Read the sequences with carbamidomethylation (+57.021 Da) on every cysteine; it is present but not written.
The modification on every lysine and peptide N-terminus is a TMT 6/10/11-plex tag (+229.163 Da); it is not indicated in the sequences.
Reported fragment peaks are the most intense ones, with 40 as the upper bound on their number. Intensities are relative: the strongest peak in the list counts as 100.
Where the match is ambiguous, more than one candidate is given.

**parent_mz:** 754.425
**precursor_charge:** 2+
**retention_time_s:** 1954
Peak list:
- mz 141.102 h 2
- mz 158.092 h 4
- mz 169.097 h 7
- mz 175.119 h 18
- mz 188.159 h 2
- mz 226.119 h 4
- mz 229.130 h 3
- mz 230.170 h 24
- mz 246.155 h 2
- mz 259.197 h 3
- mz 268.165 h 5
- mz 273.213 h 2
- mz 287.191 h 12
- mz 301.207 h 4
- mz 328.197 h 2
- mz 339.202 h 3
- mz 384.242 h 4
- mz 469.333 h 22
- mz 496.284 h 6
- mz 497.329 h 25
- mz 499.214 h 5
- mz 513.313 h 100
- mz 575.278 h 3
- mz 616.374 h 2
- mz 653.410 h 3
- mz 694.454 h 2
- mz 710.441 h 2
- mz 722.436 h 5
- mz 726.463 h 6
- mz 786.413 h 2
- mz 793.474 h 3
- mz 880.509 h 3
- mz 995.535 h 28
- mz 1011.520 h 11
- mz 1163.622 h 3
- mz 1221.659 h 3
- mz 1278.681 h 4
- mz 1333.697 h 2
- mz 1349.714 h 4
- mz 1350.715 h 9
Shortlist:
* GPLPQASDPAVAR - confident, 99%
Modifications: only the fixed ones
Formula: C63[13C]4H111N18[15N]O20
Intensity explained: 87%
Order not shown by the fragments: P4-Q5, P9-A10
Annotation:
- 141.102: int PA-CO
- 158.092: y1-NH3
- 169.097: int PA
- 175.119: y1
- 226.119: int PQ
- 229.130: y2-NH3
- 230.170: intact tag
- 246.155: y2
- 259.197: a1
- 268.165: int PAV
- 287.191: b1
- 328.197: y3-NH3
- 339.202: int LPQ
- 384.242: b2
- 469.333: a3
- 496.284: y5-NH3
- 497.329: b3
- 499.214: int PQASD
- 513.313: y5
- 722.436: b5
- 786.413: y8
- 793.474: b6
- 880.509: b7
- 995.535: b8
- 1011.520: y10
- 1163.622: b10
- 1221.659: y12

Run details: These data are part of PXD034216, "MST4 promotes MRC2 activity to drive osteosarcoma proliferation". The sample was sourced from Homo sapiens. Sample conditions: strain: SaOS-2; material: osteosarcoma cells; tmt mix: MST4 overexpression and empty vector control, three replicates each. Protease: trypsin. Instrument and fragmentation method: Orbitrap Fusion, HCD.